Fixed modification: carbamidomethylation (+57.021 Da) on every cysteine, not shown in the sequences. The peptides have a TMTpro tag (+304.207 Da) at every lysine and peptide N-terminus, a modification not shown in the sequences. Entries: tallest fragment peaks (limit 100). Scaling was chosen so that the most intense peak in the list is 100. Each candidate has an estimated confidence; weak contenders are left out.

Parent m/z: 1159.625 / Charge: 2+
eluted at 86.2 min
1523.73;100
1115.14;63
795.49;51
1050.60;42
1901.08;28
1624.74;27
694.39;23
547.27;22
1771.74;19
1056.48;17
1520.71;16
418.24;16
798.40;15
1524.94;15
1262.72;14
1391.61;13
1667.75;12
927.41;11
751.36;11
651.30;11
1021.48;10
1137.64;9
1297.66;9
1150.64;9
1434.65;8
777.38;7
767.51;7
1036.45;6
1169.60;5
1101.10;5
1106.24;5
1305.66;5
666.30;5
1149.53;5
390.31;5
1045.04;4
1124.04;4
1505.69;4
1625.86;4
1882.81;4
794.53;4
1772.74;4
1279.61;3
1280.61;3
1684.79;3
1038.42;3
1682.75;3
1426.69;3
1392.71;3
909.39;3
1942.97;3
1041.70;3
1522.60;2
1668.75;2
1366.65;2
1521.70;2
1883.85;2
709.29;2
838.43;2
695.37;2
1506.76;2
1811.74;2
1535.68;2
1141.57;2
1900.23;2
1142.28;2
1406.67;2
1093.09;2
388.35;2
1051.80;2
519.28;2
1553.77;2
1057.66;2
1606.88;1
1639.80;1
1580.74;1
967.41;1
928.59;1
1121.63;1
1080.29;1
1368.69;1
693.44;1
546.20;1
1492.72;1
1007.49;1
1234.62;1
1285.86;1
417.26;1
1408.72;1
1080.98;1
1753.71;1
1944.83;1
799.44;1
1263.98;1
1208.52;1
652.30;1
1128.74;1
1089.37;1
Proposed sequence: IEFTPEQIEEFKEA (confident)
Monoisotopic mass: 2317.2339 Da; Share of listed intensity explained: 80%; Bonds covered: 13 of 13; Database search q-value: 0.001; Protein match: Myosin light chain 3 (MYL3, P08590); Position in protein: 44-57; Observed mass: 2317.235 Da; Termini: one end was not made by the enzyme; Stretches of unproven order: none
Matched peaks: 390.31 a(1), 418.24 b(1), 547.27 b(2), 651.30 y(3), 652.30 y(3) isotope, 666.30 a(3), 694.39 b(3), 695.37 b(3) isotope, 767.51 a(4), 777.38 b(4)-H2O, 795.49 b(4), 798.40 y(4), 799.44 y(4) isotope, 909.39 y(5)-H2O, 927.41 y(5), 928.59 y(5) isotope, 1021.48 b(6), 1038.42 y(6)-H2O, 1050.60 b(12)++, 1056.48 y(6), 1057.66 y(6) isotope, 1115.14 b(13)++, 1149.53 b(7), 1150.64 precursor-H2O++, 1169.60 y(7), 1262.72 b(8), 1279.61 y(8)-H2O, 1297.66 y(8), 1391.61 b(9), 1392.71 b(9) isotope, 1426.69 y(9), 1505.69 y(10)-H2O, 1520.71 b(10), 1521.70 b(10) isotope, 1523.73 y(10), 1624.74 y(11), 1625.86 y(11) isotope, 1667.75 b(11), 1668.75 b(11) isotope, 1771.74 y(12), 1772.74 y(12) isotope, 1882.81 y(13)-H2O, 1901.08 y(13)

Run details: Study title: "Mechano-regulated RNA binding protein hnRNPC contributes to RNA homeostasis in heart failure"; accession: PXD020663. The analysed material came from Homo sapiens. Peptides were produced with trypsin as the protease. Fragmentation was carried out by CID, with Orbitrap Fusion Lumos as the instrument. Expect fragment mass errors of up to 0.5 m/z.